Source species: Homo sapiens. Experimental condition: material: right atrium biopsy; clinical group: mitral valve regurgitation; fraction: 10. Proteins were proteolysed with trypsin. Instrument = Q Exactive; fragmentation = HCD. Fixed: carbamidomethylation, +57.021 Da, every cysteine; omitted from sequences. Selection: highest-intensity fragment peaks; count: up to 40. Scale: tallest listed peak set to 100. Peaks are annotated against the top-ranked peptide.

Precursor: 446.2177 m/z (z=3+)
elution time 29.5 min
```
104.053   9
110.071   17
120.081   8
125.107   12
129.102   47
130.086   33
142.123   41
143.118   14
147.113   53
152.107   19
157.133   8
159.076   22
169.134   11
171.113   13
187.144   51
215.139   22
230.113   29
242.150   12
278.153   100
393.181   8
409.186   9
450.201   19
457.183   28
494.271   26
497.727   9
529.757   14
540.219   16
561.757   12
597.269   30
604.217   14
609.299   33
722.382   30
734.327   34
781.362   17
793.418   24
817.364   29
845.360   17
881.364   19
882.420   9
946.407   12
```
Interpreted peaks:
- 147.113: y1 +K
- 278.153: y2 +M
- 393.181: y3 +N[+0.9840]
- 450.201: y4 +G
- 597.269: y5 +F
- 734.327: y6 +H
- 881.364: y7 +M[+15.9949]
- 497.727: y8²⁺ +I
- 561.757: y10²⁺ +GA
- 215.139: b2 +LT
- 129.102: y1-H2O
- 130.086: y1-NH3
- 817.364: y7-CH4SO
- 529.757: y10-CH4SO²⁺
- 187.144: a2
- 159.076: int(TG)
- 230.113: int(TGA)
- 242.150: int(GAI)
- 457.183: int(HFGN[+0.9840])
- 104.053: immonium M
- 110.071: immonium H
- 120.081: immonium F
Call: LTGAIM[+15.9949]HFGN[+0.9840]MK
Confidence in the match: almost certain, 99%
Modifications: oxidation on M6 and deamidation on N10 | Chemical formula: C58H93N15O17S2 | Precursor error: -0.2 ppm | Intensity explained: 65% | Residues whose order the peaks leave open: L1-T2, G3-A4